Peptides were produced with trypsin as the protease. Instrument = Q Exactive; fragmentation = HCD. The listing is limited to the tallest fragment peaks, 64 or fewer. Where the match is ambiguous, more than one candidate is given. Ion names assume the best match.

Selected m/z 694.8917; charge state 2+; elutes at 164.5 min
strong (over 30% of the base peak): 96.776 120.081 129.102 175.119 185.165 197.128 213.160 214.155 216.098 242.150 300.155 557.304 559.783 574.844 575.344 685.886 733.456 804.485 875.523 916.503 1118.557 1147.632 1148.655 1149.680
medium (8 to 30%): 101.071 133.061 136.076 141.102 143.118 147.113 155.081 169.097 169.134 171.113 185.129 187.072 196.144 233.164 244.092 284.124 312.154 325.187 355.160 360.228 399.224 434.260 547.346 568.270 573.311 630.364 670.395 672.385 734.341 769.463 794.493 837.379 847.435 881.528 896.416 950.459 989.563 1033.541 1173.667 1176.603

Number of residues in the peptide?
Peptide length = 14 residues.

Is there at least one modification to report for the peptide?
None.

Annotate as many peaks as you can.
- y1, 147.113
- y4, 434.260
- y5, 547.346
- y8, 804.485
- y9, 875.523
- y10, 989.563
- y12, 1147.632
- b2, 242.150
- y1-H2O, 129.102
- b3-NH3, 312.154
- b6-NH3, 568.270
- a1, 101.071
- a2, 214.155
- precursor-H2O 2+, 685.886

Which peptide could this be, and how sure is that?
QLSANAASVLSSLK (0.99)

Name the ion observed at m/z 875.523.
m/z 875.523 is identified as y9, representing the last 9 residues (AASVLSSLK), charge 1+.